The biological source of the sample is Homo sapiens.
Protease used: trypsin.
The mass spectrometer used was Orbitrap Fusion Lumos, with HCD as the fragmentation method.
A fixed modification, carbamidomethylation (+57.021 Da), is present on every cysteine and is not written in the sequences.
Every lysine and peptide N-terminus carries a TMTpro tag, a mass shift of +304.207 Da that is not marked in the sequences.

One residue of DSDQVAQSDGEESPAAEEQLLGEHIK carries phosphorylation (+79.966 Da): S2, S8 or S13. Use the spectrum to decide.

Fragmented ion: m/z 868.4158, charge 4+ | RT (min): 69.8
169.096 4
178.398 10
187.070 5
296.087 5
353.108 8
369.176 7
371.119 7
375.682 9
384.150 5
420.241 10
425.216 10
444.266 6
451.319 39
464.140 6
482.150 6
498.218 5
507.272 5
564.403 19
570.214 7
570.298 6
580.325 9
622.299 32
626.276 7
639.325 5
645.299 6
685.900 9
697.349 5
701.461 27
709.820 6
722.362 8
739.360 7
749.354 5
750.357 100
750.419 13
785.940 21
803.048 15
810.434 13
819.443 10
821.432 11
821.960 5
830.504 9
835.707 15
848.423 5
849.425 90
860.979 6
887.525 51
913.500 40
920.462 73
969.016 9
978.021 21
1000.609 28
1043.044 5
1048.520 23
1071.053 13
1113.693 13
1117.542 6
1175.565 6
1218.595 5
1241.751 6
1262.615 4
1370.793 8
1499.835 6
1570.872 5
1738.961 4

S8 fits y14 2+ at 913.500, y15 2+ at 978.021 and y17 2+ at 1071.053; the alternative, S13, fails to. The site that agrees with b4 at 750.357, b5 at 849.425 and b6 at 920.462 is S8 and not S2. S8 bears the modification, and the peptide is DSDQVAQS(+79.97)DGEESPAAEEQLLGEHIK.

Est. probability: 99%
Explained peaks: 169.10: internal PA, 187.07: internal GE, 369.18: internal PAAE, 420.24: b1, 444.27: y5 2+, 451.32: y1, 498.22: internal PAAEE, 507.27: b2, 564.40: y2, 580.33: y13 3+, 622.30: b3, 626.28: internal PAAEEQ, 685.90: y9 2+, 701.46: y3, 722.36: a4, 750.36: b4, 750.42: y10 2+, 785.94: y11 2+, 821.43: a5, 830.50: y4, 849.43: b5, 860.98: y13-H2O 2+, 887.53: y5, 913.50: y14 2+, 920.46: b6, 969.02: y15-H2O 2+, 978.02: y15 2+, 1000.61: y6, 1048.52: b7, 1071.05: y17 2+, 1113.69: y7, 1117.54: b8-H3PO4, 1241.75: y8, 1262.62: y21-H3PO4 2+, 1370.79: y9, 1499.84: y10, 1570.87: y11, 1738.96: y13